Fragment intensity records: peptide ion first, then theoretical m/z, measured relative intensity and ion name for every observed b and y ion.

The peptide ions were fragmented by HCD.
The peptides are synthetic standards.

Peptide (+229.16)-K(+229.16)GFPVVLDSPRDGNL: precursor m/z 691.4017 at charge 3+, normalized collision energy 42
132.102 10 y1
294.218 90 b1(2+)
322.728 320 b2(2+)
396.263 999 b3(2+)
444.789 200 b4(2+)
494.323 470 b5(2+)
543.857 190 b6(2+)
574.294 20 y5
587.428 100 b1
600.399 30 b7(2+)
644.450 90 b2
657.913 150 b8(2+)
671.347 110 y6
701.429 20 b9(2+)
758.379 450 y7
791.518 100 b3
873.406 120 y8
986.490 80 y9
987.639 20 b5
1085.559 80 y10
1184.627 30 y11
1281.680 70 y12
1485.770 10 y14

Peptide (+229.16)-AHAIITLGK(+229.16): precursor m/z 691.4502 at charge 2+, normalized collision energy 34
301.207 859 b1
376.276 739 y1
433.297 829 y2
438.266 819 b2
509.303 999 b3
541.350 250 y8(2+)
546.381 320 y3
622.387 769 b4
647.429 779 y4
735.471 430 b5
760.513 829 y5
836.519 90 b6
873.597 569 y6
944.634 480 y7
949.603 80 b7
1006.625 80 b8
1081.693 190 y8

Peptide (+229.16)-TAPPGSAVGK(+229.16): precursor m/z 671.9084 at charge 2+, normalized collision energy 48
331.218 999 b1
376.276 160 y1
402.255 509 b2
422.758 30 y7(2+)
433.297 549 y2
471.285 60 y8(2+)
499.308 30 b3
532.366 210 y3
603.403 100 y4
653.382 20 b5
690.435 80 y5
740.414 30 b6
747.456 130 y6
811.451 30 b7
844.509 250 y7
941.562 130 y8
1012.599 10 y9

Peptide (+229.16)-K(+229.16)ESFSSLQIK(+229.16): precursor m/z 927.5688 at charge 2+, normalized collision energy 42
376.276 999 y1
489.360 380 y2
519.305 160 b5(2+)
562.821 220 b6(2+)
587.428 470 b1
617.418 220 y3
619.363 70 b7(2+)
683.393 90 b8(2+)
716.471 370 b2
730.502 110 y4
803.503 190 b3
817.534 120 y5
904.567 110 y6
950.571 160 b4
1037.603 160 b5
1051.635 60 y7
1124.635 300 b6
1138.667 80 y8
1237.719 110 b7
1267.710 40 y9
1365.778 240 b8
1478.862 40 b9

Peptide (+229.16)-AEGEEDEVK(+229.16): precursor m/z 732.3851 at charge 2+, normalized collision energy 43
301.207 609 b1
376.276 949 y1
430.250 559 b2
475.344 509 y2
487.271 160 b3
604.387 519 y3
616.314 410 b4
719.414 180 y4
745.357 240 b5
848.456 140 y5
860.383 999 b6
989.426 549 b7
1034.520 200 y7
1088.495 140 b8
1163.563 70 y8

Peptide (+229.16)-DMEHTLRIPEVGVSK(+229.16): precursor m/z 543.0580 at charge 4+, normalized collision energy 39
232.158 30 y2(2+)
345.197 90 b1
371.529 70 b7(3+)
371.673 80 b4(2+)
376.276 310 y1
409.224 20 b8(3+)
422.197 40 b5(2+)
441.574 30 b9(3+)
463.308 999 y2
476.238 60 b2
484.589 100 b10(3+)
517.611 20 b11(3+)
536.619 20 b12(3+)
556.790 180 b7(2+)
562.376 120 y3
605.280 190 b3
607.377 10 y9(2+)
613.332 80 b8(2+)
619.398 280 y4
661.858 30 b9(2+)
663.919 60 y10(2+)
714.443 100 y11(2+)
718.466 30 y5
726.379 609 b10(2+)
742.339 20 b4
775.914 80 b11(2+)
804.424 320 b12(2+)
847.509 20 y6
944.561 10 y7

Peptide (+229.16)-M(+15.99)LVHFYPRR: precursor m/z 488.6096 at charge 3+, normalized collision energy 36
175.119 999 y1
214.640 80 y3(2+)
296.172 60 y4(2+)
331.220 50 y2
363.712 200 b4(2+)
369.706 140 y5(2+)
377.206 100 b1
428.273 370 y3
437.246 40 b5(2+)
438.235 230 y6(2+)
487.770 140 y7(2+)
490.290 200 b2
544.312 150 y8(2+)
589.358 280 b3
591.336 250 y4
645.355 40 b8(2+)
726.417 60 b4
738.405 250 y5
875.464 70 y6
974.532 20 y7